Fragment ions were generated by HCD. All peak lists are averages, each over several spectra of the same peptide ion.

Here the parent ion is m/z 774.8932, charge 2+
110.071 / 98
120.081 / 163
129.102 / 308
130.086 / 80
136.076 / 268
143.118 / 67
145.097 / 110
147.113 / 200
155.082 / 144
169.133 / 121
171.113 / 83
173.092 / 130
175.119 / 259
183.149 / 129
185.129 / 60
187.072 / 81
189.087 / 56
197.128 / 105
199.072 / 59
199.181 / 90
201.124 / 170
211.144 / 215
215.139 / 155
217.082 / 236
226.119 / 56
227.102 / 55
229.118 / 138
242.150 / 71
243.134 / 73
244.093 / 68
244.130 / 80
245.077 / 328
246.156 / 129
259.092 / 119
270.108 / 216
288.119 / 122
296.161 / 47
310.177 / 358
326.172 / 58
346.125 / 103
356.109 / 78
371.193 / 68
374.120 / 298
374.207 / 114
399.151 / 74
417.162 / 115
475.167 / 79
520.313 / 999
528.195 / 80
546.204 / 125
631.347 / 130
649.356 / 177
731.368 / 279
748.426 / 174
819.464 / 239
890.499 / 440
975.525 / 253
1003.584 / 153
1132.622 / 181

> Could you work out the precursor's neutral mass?
Applying (m/z − 1.00728) × 2 yields 1547.772 Da.

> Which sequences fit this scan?
ATDEEIAAVEPLYK (confidence 0.99)

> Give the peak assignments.
129.102 y1-H2O+, 130.086 y1-NH3+, 136.076 imm(Y), 143.118 int(AV-CO), 145.097 a2+, 147.113 y1+, 155.082 b2-H2O+, 171.113 int(AV), 173.092 b2+, 183.149 int(PL-CO), 185.129 int(IA), 189.087 int(TD-CO), 199.072 int(TD-H2O), 201.124 int(VE-CO), 211.144 int(PL), 215.139 int(EI-CO), 217.082 int(TD), 227.102 int(EP), 229.118 int(VE), 242.150 int(AAV), 243.134 int(EI), 245.077 int(DE), 259.092 int(EE), 270.108 b3-H2O+, 288.119 b3+, 310.177 y2+, 326.172 int(VEP), 346.125 int(TDE), 356.109 int(DEE-H2O), 371.193 int(AAVE), 374.120 int(DEE), 374.207 int(PLY), 399.151 b4-H2O+, 417.162 b4+, 475.167 int(TDEE), 520.313 y4+, 528.195 b5-H2O+, 546.204 b5+, 649.356 y5+, 748.426 y6+, 819.464 y7+, 890.499 y8+, 1003.584 y9+, 1132.622 y10+

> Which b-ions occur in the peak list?
b2, b3, b4 and b5.

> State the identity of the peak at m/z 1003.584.
m/z 1003.584 is identified as y9+, representing the last 9 residues (IAAVEPLYK), charge 1+.

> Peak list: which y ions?
y1, y2, y4, y5, y6, y7, y8, y9 and y10.